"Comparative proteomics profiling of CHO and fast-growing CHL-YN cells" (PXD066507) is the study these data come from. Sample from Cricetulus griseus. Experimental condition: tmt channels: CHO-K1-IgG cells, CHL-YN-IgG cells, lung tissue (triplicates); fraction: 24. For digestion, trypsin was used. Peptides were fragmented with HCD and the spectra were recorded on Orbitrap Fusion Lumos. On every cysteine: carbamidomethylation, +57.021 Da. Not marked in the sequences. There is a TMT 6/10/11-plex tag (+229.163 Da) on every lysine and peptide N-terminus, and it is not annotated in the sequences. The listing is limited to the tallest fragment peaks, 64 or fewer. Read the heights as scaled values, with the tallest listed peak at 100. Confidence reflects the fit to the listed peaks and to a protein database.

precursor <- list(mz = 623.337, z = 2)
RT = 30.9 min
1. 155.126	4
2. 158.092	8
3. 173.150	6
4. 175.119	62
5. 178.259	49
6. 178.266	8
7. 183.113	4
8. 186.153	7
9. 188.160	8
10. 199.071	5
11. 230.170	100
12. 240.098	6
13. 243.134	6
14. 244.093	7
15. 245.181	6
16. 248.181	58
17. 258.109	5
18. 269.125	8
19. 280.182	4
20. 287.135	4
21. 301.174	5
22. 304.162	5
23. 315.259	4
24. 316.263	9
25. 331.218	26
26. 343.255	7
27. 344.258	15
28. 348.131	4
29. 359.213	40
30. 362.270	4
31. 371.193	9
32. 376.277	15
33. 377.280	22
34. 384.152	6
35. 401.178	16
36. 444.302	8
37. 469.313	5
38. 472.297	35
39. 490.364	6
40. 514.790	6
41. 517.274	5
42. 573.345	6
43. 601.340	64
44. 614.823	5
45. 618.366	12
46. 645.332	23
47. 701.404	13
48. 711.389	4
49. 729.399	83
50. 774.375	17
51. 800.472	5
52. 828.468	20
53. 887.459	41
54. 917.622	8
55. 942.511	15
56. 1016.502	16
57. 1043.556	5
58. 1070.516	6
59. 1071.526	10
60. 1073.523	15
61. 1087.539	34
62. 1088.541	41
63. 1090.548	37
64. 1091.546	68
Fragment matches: 175.119: y1+ | 304.162: y2+ | 517.274: y4+ | 645.332: y5+ | 774.375: y6+ | 887.459: y7+ | 359.213: b1+ | 472.297: b2+ | 601.340: b3+ | 729.399: b4+ | 828.468: b5+ | 942.511: b6+ | 158.092: y1-NH3+ | 287.135: y2-NH3+ | 401.178: y3-NH3+ | 711.389: b4-H2O+ | 331.218: a1+ | 444.302: a2+ | 573.345: a3+ | 701.404: a4+ | 800.472: a5+ | 614.823: parent-NH3++ | 240.098: int. EQ-H2O | 243.134: int. IE | 244.093: int. NE | 258.109: int. EQ | 371.193: int. IEQ | 230.170: cleaved tag
Ranked matches:
* EIEQVNER (very strong, 99%)
PTMs: only the fixed ones
Calculated mass: 1244.6564 Da
Backbone bonds with an ion: 7 of 7
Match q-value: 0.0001
Measured neutral mass: 1244.659 Da
Order taken from the database: none